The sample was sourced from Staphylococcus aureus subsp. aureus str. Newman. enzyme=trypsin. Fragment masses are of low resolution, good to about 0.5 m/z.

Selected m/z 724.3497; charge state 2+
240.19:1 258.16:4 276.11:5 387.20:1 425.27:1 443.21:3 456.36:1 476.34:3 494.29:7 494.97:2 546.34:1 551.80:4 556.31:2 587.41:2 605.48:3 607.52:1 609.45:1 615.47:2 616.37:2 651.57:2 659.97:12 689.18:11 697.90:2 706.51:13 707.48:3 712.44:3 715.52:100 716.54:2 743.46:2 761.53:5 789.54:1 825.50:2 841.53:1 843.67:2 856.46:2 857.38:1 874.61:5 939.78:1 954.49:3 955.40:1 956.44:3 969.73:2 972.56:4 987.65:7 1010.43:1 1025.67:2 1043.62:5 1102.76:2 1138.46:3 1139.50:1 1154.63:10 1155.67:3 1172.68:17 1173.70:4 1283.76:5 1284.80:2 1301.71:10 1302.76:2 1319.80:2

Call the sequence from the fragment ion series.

The precursor's neutral mass is 1446.685 Da, given m/z 724.3497 and charge 2+.

y-ion ladder, read starting at the C-terminus, from H2O plus a proton (19.018):
y? 476.34: +457.32 = an open gap
y? 605.48: +129.14 = E
y? 761.53: +156.05 = R
y? 874.61: +113.08 = L/I
y? 987.65: +113.04 = L/I
From the final y ion to the whole peptide (MH+): 460.04 = an open gap

b series, read from the N-terminus, beginning at a proton (1.007):
b? 843.67: +842.66 = an open gap
b? 972.56: +128.89 = E
b? 1043.62: +71.06 = A
b? 1172.68: +129.06 = E
b? 1301.71: +129.03 = E
Beyond the last b ion, up to the whole peptide (MH+, less water): 127.97 = K/Q

What the steps support is {460.04}LLREAEE(K/Q); they leave the rest open. L stands for leucine or isoleucine, which have the same mass.

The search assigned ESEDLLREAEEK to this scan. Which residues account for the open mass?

460.04 Da is ESED, whose residues add up to 460.144.
The whole peptide comes to 1446.684 Da, against 1446.685 measured.

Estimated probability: 99%
Peaks accounted for: 258.16 (y2-H2O), 443.21 (b4-H2O), 476.34 (y4), 556.31 (b5-H2O), 587.41 (y5-H2O), 605.48 (y5), 616.37 (y10 2+), 659.97 (y11 2+), 715.52 (parent-H2O 2+), 761.53 (y6), 825.50 (b7-H2O), 843.67 (b7), 874.61 (y7), 954.49 (b8-H2O), 955.40 (b8-H2O 13C), 972.56 (b8), 987.65 (y8), 1043.62 (b9), 1154.63 (b10-H2O), 1172.68 (b10), 1173.70 (b10 13C), 1283.76 (b11-H2O), 1284.80 (b11-H2O 13C), 1301.71 (b11), 1302.76 (b11 13C)